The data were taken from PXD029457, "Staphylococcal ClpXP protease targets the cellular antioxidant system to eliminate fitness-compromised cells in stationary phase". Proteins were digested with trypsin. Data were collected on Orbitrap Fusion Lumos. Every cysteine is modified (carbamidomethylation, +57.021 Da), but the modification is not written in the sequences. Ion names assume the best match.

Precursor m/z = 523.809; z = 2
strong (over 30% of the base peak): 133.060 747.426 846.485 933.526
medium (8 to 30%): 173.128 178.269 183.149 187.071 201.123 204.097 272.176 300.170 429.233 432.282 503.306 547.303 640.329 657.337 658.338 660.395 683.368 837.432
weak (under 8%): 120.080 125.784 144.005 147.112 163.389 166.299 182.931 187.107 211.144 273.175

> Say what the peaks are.
147.112 is y1; 173.128 is a2; 187.071 is DA internal; 187.107 is SV internal; 201.123 is b2; 432.282 is y4; 547.303 is y5; 660.395 is y6; 747.426 is y7; 846.485 is y8; 933.526 is y9

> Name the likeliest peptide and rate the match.
LSVSIDATIK
Est. probability: 0.99